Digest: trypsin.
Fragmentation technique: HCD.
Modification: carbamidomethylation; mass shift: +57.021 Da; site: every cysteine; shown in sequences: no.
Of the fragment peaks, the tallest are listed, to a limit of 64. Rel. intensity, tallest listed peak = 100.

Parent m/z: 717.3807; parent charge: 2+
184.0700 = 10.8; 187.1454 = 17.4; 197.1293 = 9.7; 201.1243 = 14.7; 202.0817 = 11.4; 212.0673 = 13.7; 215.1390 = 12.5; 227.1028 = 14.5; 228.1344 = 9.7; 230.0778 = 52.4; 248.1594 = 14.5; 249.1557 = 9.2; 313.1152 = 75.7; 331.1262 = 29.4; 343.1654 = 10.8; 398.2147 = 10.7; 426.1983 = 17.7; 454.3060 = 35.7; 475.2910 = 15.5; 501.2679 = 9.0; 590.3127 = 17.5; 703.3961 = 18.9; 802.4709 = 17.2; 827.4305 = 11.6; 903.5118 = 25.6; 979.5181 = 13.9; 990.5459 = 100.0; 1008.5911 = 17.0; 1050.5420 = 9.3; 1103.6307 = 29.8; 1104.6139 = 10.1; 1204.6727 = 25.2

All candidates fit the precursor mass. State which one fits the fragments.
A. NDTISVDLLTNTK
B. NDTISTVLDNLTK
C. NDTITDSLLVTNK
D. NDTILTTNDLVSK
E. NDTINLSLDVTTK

Best fit: B
The b and y ion matches total 7 for A, 11 for B, 5 for C, 5 for D and 6 for E.

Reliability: very strong, 99%
Fragment ions: 187.15 = int(TI-CO); 197.13 = int(TI-H2O); 201.12 = int(IS); 202.08 = a2; 212.07 = b2-H2O; 215.14 = int(TI); 228.13 = int(NL); 230.08 = b2; 248.16 = y2; 313.12 = b3-H2O; 331.13 = b3; 426.20 = b4-H2O; 475.29 = y4; 590.31 = y5; 703.40 = y6; 802.47 = y7; 827.43 = b8-NH3; 903.51 = y8; 990.55 = y9; 1103.63 = y10; 1204.67 = y11